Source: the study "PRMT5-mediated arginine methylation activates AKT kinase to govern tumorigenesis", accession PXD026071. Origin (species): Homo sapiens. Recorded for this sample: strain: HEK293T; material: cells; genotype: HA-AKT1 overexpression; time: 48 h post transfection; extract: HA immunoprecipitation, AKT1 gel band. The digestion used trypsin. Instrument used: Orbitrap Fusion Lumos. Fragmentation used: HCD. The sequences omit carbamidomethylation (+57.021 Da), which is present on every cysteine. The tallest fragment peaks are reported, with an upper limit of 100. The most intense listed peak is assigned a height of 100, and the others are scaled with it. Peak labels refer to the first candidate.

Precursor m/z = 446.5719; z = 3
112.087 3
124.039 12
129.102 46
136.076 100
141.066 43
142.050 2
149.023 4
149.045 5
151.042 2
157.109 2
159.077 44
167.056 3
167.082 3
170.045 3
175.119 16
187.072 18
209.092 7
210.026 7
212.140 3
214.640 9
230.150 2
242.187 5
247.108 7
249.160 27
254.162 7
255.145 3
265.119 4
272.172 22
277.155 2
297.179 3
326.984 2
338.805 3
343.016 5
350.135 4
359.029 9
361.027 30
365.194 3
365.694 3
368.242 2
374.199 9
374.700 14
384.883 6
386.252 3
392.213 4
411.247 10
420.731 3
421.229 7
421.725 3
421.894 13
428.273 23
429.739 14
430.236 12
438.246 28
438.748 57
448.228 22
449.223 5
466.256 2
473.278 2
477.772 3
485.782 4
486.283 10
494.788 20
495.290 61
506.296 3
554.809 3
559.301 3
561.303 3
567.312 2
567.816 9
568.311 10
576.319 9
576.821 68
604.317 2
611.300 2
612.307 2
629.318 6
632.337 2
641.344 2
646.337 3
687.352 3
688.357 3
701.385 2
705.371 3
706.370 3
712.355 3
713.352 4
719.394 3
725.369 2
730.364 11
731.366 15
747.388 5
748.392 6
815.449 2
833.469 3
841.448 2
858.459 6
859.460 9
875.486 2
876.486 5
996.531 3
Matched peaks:
175.119,y1
272.172,y2
428.273,y3
214.640,y3²⁺
646.337,y4
747.388,y5
374.199,y5²⁺
875.486,y6
438.246,y6²⁺
494.788,y7²⁺
576.319,y8²⁺
187.072,b2
350.135,b3
157.109,y1-H2O
254.162,y2-H2O
255.145,y2-NH3
411.247,y3-NH3
629.318,y4-NH3
730.364,y5-NH3
365.194,y5-H2O²⁺
858.459,y6-NH3
485.782,y7-H2O²⁺
567.312,y8-H2O²⁺
159.077,a2
506.296,int. YIKT
561.303,int. IKTW[+31.9898]
604.317,int. KTW[+31.9898]R
112.087,imm. R-NH3
136.076,imm. Y
Hits:
1. GEYIKTW[+31.9898]RPR 0.90
PTMs: dioxidation on W7; Chemical formula: C60H92N18O17; Monoisotopic mass: 1336.6888 Da; Mass error: +3.8 ppm; Matched intensity: 36%; Backbone bonds with an ion: 8 of 9; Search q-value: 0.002; Observed mass: 1336.694 Da; Residues the ladder does not order: G1-E2